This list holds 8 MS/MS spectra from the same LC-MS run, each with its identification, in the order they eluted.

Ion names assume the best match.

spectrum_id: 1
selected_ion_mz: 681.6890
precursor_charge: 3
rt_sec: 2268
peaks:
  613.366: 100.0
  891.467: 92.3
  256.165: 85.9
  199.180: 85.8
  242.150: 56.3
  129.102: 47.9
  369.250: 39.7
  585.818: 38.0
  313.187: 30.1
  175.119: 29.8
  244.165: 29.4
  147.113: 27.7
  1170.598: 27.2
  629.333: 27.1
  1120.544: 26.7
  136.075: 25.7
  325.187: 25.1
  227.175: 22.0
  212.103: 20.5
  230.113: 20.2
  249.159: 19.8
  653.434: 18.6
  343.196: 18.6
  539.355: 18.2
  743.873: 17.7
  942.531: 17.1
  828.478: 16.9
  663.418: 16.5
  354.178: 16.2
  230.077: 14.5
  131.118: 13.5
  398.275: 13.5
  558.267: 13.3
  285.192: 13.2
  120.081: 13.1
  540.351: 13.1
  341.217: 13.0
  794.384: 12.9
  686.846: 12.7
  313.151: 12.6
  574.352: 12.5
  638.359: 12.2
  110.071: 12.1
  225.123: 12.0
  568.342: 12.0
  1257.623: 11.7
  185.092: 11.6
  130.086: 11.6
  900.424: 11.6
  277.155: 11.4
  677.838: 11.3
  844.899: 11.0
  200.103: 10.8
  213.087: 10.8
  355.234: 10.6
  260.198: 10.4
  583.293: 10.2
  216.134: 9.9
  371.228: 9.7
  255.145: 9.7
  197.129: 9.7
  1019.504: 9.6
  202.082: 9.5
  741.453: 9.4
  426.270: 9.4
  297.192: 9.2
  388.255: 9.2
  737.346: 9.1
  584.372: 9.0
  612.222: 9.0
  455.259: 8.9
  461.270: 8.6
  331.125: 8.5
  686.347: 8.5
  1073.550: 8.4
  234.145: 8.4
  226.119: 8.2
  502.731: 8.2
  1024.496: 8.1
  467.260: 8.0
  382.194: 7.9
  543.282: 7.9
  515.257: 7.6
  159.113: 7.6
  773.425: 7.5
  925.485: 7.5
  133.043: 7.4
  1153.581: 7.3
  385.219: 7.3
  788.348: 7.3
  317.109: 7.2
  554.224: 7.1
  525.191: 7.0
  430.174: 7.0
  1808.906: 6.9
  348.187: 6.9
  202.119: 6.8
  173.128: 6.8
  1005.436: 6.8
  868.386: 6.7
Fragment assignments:
ion	m/z
y1	147.113
y2	260.198
y3	388.255
y5	613.366
y6	741.453
y8	942.531
y10++	585.818
y11++	629.333
y12++	686.846
y13++	743.873
y14++	794.384
b2	227.175
b3	355.234
y1-H2O	129.102
y1-NH3	130.086
y12-H2O++	677.838
y16-NH3++	900.424
a2	199.180
internal-SKP	313.187
internal-NN[+0.9840]S	317.109
internal-LQT-H2O	325.187
internal-TNN[+0.9840]	331.125
internal-LQT	343.196
internal-PQQ	354.178
internal-SPMN	430.174
internal-PQQI	467.260
internal-PMNSK	558.267
Rank 1: LLQTTNN[+0.9840]SPMNSKPQQIK [probable, 85%]; else LLQTTN[+0.9840]NSPMNSKPQQIK [outside chance, 15%]
Positional isomers that this scan does not fully resolve.
Elemental formula: C86H147N25O30S; Explained intensity: 36%; Observed mass: 2042.045 Da

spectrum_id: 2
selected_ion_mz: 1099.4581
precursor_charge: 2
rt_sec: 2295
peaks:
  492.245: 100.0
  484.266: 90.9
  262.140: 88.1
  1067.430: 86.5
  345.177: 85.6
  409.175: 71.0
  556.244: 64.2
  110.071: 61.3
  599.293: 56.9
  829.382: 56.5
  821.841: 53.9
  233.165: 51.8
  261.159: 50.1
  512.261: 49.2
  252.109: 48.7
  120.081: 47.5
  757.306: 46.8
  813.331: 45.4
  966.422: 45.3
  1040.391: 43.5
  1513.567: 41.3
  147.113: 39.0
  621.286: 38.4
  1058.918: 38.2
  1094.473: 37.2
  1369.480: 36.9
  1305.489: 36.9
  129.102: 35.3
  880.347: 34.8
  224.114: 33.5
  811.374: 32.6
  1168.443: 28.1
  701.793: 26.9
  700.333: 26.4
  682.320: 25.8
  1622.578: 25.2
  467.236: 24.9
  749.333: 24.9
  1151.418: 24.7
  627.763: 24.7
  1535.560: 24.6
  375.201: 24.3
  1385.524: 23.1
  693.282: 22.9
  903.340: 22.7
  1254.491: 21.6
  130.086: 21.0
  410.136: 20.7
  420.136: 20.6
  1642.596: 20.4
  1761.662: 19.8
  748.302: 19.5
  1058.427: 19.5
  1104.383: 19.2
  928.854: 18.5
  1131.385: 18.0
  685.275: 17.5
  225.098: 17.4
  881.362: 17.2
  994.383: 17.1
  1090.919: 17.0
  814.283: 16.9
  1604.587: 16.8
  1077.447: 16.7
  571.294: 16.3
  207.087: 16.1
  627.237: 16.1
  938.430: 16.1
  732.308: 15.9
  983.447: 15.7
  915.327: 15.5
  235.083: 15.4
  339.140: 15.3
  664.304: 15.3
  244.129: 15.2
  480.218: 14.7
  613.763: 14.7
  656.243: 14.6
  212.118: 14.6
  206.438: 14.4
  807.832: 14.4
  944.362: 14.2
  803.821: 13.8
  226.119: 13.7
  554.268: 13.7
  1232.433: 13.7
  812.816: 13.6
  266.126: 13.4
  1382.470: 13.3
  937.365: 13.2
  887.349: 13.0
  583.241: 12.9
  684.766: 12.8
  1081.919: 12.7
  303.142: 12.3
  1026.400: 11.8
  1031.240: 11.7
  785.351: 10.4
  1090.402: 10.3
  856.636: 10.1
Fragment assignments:
ion	m/z
y1	147.113
y2	262.140
y3	409.175
y4	556.244
y5	685.275
y6	813.331
b2	261.159
b3	375.201
b4	512.261
b5	599.293
b6	700.333
b7	829.382
b10++	627.763
b11++	693.282
b12++	757.306
b13++	821.841
b16++	1026.400
y1-H2O	129.102
y1-NH3	130.086
y2-H2O	244.129
y3-CH4SO	345.177
y4-CH4SO	492.245
y5-CH4SO	621.286
y14-H2O++	903.340
b6-H2O	682.320
b7-H2O	811.374
b11-NH3++	684.766
b12-H2O++	748.302
a2	233.165
a4	484.266
a5	571.294
internal-NHS	339.140
internal-FM[+15.9949]D	410.136
internal-QC[+57.0215]M	420.136
H immonium	110.071
F immonium	120.081
Rank 1: FLNHSTEHQC[+57.0215]MQEFM[+15.9949]DK [secure, 99%]
Elemental formula: C92H136N26O31S3; Explained intensity: 52%; Observed mass: 2196.902 Da

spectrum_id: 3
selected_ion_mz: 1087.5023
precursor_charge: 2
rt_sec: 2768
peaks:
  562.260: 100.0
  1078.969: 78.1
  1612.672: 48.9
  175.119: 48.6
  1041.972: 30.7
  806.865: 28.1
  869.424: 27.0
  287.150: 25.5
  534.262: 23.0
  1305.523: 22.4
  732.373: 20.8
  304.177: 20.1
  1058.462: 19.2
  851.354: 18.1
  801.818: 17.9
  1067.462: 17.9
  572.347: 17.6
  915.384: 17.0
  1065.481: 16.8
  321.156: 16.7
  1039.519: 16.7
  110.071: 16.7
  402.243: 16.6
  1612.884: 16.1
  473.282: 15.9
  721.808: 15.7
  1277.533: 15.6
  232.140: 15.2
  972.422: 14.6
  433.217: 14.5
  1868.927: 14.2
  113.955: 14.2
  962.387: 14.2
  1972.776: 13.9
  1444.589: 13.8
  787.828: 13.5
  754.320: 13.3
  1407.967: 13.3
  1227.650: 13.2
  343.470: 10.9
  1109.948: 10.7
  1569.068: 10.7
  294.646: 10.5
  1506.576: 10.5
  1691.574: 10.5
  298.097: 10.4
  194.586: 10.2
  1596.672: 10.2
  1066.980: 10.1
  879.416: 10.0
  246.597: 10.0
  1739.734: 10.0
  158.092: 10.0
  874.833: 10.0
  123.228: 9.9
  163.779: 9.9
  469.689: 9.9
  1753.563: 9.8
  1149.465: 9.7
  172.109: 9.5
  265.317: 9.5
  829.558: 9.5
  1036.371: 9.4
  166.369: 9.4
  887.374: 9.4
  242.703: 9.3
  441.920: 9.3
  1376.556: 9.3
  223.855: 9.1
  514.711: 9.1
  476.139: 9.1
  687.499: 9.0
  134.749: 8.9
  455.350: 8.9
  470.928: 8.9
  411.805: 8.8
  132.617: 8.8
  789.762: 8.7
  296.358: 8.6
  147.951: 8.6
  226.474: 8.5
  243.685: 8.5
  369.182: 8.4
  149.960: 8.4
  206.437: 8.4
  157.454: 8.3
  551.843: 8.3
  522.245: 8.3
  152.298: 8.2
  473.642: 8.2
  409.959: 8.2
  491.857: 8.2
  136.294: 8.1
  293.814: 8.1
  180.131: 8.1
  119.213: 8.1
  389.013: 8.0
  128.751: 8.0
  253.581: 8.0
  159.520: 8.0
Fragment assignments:
ion	m/z
y1	175.119
y2	232.140
y4	402.243
y5	473.282
y6	572.347
y7	732.373
y8	869.424
y10	1039.519
y15++	806.865
b2	304.177
b3	433.217
b4	562.260
b8	1036.371
b12++	721.808
b13++	801.818
b14++	851.354
b16++	915.384
y1-NH3	158.092
b2-NH3	287.150
a4	534.262
p-NH3++	1078.969
H immonium	110.071
Rank 1: FREEPGC[+57.0215]C[+57.0215]VAVHC[+57.0215]VAGLGR [secure, 99%]
Elemental formula: C90H144N30O27S3; Explained intensity: 39%; Observed mass: 2172.990 Da

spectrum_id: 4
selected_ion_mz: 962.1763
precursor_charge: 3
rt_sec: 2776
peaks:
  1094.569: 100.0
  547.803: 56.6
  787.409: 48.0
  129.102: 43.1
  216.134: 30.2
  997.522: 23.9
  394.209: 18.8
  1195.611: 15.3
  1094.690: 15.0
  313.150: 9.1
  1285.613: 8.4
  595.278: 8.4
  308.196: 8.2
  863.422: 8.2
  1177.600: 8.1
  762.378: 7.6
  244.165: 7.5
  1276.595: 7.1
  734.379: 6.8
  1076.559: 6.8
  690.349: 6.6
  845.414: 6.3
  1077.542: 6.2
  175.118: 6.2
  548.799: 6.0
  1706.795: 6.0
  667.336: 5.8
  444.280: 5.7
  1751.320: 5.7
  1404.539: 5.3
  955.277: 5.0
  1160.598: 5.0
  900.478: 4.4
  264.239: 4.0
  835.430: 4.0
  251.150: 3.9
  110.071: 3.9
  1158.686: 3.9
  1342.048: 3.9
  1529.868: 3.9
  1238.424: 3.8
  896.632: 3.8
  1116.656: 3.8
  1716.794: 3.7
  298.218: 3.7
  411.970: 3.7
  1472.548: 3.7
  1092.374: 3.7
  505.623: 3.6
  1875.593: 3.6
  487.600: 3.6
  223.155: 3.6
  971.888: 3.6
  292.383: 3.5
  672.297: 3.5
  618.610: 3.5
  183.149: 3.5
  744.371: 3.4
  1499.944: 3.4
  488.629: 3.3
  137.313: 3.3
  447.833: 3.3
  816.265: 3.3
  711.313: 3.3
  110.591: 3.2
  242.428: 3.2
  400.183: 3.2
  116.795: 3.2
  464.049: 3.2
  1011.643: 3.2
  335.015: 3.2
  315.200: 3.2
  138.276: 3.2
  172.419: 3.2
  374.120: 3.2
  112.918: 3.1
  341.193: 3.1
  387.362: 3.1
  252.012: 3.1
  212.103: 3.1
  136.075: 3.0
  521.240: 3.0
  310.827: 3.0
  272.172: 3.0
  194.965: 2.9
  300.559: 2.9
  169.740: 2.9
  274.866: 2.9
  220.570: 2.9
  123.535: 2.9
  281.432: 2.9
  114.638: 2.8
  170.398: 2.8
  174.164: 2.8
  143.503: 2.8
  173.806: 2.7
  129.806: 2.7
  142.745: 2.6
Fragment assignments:
ion	m/z
y1	175.118
y2	272.172
y6	690.349
y7	787.409
y7++	394.209
y8	900.478
y10++	547.803
b3	315.200
y3-H2O	341.193
b11-NH3	1160.598
internal-PPL	308.196
internal-PSQ	313.150
H immonium	110.071
Y immonium	136.075
Rank 1: VSKPSQLQAHTPASQQTPPLPPYASPR picked at isotope +1 [probable, 90%]
Elemental formula: C128H203N37O39; Explained intensity: 25%; Observed mass: 2883.507 Da (M+1 peak)

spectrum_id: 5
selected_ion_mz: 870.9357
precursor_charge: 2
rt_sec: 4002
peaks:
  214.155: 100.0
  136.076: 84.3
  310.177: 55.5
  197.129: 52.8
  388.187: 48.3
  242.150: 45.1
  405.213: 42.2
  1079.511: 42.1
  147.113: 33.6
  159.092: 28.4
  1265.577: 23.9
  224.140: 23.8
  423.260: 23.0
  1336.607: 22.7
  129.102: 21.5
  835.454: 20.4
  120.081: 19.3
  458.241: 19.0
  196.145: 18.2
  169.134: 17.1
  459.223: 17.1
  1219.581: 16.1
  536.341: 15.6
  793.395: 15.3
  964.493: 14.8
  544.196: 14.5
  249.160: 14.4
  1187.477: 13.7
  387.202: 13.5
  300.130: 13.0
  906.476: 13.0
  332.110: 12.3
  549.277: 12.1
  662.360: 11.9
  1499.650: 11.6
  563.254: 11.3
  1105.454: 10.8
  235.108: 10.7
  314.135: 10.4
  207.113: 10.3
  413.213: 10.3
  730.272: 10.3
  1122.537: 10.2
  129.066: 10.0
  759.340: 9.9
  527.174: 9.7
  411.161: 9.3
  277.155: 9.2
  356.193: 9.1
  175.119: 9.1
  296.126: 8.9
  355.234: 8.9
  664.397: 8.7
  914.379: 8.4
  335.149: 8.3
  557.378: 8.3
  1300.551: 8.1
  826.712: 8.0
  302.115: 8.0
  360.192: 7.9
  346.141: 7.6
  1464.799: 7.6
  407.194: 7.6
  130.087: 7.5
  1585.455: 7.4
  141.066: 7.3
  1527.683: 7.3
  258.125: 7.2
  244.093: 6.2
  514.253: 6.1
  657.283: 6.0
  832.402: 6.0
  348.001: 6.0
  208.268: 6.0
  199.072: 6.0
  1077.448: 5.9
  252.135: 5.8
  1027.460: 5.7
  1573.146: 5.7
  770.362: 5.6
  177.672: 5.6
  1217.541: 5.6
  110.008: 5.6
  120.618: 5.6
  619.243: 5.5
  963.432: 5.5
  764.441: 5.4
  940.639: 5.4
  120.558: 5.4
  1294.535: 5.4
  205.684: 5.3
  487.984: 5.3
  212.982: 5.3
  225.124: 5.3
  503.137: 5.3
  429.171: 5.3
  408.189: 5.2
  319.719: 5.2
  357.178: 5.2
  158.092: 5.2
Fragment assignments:
ion	m/z
y1	147.113
y2	310.177
y3	423.260
y4	536.341
y5	664.397
y7	835.454
y8	964.493
b2	242.150
b3	405.213
b8	963.432
b9	1077.448
y1-H2O	129.102
y1-NH3	130.087
b2-H2O	224.140
b2-NH3	225.124
b3-H2O	387.202
b3-NH3	388.187
b4-H2O	458.241
b4-NH3	459.223
b6-H2O	759.340
a2	214.155
internal-YA-CO	207.113
internal-YA	235.108
internal-LY-CO	249.160
internal-AW	258.125
internal-LY	277.155
internal-GNQ	300.130
internal-WN[+0.9840]	302.115
internal-QII	355.234
internal-NQI	356.193
internal-GNQI	413.213
internal-EGNQ	429.171
Y immonium	136.076
W immonium	159.092
Rank 1: QLYAWN[+0.9840]EGNQIIYK [probable, 95%]
Elemental formula: C81H117N19O24; Explained intensity: 53%; Observed mass: 1739.857 Da

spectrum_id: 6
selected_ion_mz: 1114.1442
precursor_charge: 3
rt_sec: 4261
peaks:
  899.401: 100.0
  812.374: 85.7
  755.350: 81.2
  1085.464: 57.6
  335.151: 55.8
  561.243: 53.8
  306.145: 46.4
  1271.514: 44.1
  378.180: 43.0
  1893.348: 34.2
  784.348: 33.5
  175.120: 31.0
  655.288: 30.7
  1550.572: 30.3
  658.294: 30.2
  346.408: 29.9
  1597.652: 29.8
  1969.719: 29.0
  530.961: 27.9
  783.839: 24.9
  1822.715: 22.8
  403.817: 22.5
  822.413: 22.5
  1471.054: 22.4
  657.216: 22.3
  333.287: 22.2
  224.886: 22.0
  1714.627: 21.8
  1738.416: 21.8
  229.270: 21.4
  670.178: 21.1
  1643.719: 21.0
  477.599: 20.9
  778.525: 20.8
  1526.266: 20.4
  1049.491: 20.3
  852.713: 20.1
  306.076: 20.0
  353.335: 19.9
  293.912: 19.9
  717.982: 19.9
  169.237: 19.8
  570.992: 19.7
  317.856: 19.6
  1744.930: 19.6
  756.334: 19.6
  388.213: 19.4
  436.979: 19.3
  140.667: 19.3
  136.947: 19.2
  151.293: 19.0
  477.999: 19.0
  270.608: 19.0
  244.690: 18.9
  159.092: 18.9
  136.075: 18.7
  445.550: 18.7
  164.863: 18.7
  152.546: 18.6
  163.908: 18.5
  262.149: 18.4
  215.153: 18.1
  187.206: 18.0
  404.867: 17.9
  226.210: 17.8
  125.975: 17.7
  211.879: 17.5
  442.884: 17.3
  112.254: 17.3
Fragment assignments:
ion	m/z
y1	175.120
y2	335.151
y4	561.243
y5	658.294
y6	755.350
y6++	378.180
y7	812.374
y8	899.401
y9	1085.464
b3	306.145
Y immonium	136.075
W immonium	159.092
Rank 1: GFTMIGEHSIYC[+57.0215]TVNNDEGEWSGPPPEC[+57.0215]R picked at isotope +1 [probable, 90%]
Elemental formula: C142H207N39O49S3; Explained intensity: 33%; Observed mass: 3339.411 Da (M+1 peak)

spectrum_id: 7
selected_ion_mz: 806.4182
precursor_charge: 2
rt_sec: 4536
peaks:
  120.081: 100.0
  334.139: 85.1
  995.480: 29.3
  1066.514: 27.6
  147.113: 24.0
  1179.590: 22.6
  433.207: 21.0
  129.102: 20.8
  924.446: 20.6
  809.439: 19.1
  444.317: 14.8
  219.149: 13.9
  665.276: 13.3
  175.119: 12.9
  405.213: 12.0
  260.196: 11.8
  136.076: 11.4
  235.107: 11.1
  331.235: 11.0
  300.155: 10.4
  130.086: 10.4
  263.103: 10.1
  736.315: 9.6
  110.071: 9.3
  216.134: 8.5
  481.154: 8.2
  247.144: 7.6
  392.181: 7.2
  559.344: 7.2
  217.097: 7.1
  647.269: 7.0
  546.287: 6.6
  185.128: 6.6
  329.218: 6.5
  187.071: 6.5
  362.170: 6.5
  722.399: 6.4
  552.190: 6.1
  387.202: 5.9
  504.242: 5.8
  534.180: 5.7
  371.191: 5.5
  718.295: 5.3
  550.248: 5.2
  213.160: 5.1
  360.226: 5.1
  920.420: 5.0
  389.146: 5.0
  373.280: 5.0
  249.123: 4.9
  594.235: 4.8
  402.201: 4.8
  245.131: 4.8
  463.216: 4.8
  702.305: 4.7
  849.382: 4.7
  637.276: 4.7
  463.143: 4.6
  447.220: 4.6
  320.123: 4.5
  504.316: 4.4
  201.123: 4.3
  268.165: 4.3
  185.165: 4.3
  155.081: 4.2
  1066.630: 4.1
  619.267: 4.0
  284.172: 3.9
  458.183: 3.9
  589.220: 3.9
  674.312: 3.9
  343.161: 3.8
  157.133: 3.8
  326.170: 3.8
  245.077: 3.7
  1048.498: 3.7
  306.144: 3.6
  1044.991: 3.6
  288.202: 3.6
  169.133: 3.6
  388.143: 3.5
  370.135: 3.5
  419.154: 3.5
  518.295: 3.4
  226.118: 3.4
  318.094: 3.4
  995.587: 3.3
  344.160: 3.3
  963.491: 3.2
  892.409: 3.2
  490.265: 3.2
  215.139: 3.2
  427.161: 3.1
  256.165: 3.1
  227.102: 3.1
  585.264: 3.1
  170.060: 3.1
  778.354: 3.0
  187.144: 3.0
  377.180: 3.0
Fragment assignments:
ion	m/z
y1	147.113
y2	260.196
y3	331.235
y4	444.317
y5	559.344
y7	809.439
b2	187.071
b3	334.139
b4	433.207
b5	546.287
y1-H2O	129.102
y1-NH3	130.086
a3	306.144
a4	405.213
a5	518.295
internal-LAA	256.165
internal-DLA	300.155
internal-FVL	360.226
internal-DFV	362.170
internal-LAAN[+0.9840]	371.191
internal-YDL	392.181
internal-YDLA	463.216
internal-N[+0.9840]SYD	481.154
F immonium	120.081
Y immonium	136.076
Rank 1: ADFVLAAN[+0.9840]SYDLAIK [secure, 99%]
Elemental formula: C74H114N16O24; Explained intensity: 47%; Observed mass: 1610.822 Da

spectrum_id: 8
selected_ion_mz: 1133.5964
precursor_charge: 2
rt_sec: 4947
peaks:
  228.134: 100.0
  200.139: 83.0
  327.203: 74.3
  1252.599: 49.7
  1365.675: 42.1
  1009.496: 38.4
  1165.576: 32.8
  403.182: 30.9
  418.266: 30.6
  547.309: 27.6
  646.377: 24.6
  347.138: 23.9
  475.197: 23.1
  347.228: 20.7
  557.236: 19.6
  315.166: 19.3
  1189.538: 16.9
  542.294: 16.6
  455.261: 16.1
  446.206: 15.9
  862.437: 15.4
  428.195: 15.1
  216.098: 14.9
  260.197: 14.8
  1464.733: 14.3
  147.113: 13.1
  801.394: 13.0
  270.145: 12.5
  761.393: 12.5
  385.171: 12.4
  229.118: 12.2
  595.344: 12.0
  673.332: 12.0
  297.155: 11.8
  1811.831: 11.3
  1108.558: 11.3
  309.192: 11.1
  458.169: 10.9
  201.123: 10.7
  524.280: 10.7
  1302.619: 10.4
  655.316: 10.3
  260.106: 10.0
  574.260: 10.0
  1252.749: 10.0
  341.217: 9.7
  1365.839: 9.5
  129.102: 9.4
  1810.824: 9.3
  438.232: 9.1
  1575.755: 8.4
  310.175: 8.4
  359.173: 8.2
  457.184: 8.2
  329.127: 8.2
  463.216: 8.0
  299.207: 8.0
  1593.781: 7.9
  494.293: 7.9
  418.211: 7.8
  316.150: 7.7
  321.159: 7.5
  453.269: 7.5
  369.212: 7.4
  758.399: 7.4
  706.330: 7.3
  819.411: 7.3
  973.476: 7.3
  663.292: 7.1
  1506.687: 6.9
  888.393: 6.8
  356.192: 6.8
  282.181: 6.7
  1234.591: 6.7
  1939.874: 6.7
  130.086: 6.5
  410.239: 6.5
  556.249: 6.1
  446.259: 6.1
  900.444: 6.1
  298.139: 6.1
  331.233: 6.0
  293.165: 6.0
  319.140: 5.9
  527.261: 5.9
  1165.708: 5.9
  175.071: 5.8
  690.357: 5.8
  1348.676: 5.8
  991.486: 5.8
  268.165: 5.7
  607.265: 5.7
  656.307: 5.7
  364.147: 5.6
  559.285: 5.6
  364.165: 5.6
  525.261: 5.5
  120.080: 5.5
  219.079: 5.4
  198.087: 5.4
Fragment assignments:
ion	m/z
y1	147.113
y2	260.197
y3	347.228
y4	418.266
y5	547.309
y6	646.377
b2	228.134
b3	327.203
b4	455.261
b5	542.294
b6	673.332
b7	801.394
y1-H2O	129.102
y1-NH3	130.086
b3-H2O	309.192
b3-NH3	310.175
b4-NH3	438.232
b5-H2O	524.280
b5-NH3	525.261
b6-NH3	656.307
a2	200.139
a3	299.207
internal-QS-H2O	198.087
internal-LS	201.123
internal-QS	216.098
internal-SM	219.079
internal-VE	229.118
internal-MQ	260.106
internal-VQS-H2O	297.155
internal-TDV-H2O	298.139
internal-VQS	315.166
internal-TDV	316.150
internal-QSM-H2O	329.127
internal-LVQ	341.217
internal-QSM	347.138
internal-MQV	359.173
internal-FTD	364.147
internal-VQSM	446.206
internal-VFTD	463.216
internal-QSMQ	475.197
F immonium	120.080
Rank 1: NLVQSMQVLSGVFTDVEASLK picked at isotope +1 [probable, 90%]
Elemental formula: C99H165N25O33S; Explained intensity: 53%; Observed mass: 2265.178 Da (M+1 peak)

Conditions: The sample was prepared from Homo sapiens. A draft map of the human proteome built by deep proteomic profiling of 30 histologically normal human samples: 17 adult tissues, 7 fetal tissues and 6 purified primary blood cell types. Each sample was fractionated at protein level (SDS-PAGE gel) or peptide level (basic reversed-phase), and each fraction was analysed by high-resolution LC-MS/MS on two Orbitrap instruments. Sample details: clinical group: histologically normal; time: adult; material: ovary; extract: basic reversed-phase peptide fractionation; method: basic reversed-phase fractionation, LTQ Orbitrap Elite; fraction: 12. Protease for the digest: trypsin. Peptides were fragmented with HCD.